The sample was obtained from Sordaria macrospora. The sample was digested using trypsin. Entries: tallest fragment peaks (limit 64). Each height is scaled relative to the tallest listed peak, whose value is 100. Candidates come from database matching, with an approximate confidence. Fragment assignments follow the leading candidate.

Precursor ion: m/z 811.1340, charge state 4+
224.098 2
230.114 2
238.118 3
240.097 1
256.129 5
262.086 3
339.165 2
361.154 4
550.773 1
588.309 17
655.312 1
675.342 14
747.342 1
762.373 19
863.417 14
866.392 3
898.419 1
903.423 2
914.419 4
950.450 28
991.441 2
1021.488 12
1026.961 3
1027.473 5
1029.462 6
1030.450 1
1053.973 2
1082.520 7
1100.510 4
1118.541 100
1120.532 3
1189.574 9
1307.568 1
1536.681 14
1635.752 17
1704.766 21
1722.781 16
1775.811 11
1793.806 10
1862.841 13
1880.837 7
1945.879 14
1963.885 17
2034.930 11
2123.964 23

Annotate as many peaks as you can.
588.31 -> y5+, 675.34 -> y6+ +S, 762.37 -> y7+ +S, 863.42 -> y8+ +T, 950.45 -> y9+ +S, 1021.49 -> y10+ +A, 1118.54 -> y11+ +P, 1189.57 -> y12+ +A, 230.11 -> b3+ +AAS, 747.34 -> b8+, 1536.68 -> b15+, 1635.75 -> b16+ +V, 1722.78 -> b17+ +S, 1793.81 -> b18+ +A, 1880.84 -> b19+ +S, 991.44 -> b20++ +T, 1026.96 -> b21++ +A, 2123.96 -> b22+ +A, 550.77 -> y11-H2O++, 1704.77 -> b17-H2O+, 1775.81 -> b18-H2O+, 1862.84 -> b19-H2O+, 1963.89 -> b20-H2O+, 2034.93 -> b21-H2O+, 1053.97 -> b22-NH3++, 238.12 -> int ASP-H2O, 256.13 -> int ASP

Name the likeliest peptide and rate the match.
#1 AASPAPHDRPNYGSDVSASTAAPASTSSPSTQR (99%)

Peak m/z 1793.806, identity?
Ion: b18+. m/z: 1793.806. Corresponds to the first 18 residues (AASPAPHDRPNYGSDVSA), charge 1+.

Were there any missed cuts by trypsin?
Zero missed sites.

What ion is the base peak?
Assignment for m/z 1118.541: y11+, i.e. the last 11 residues (PASTSSPSTQR), charge 1+.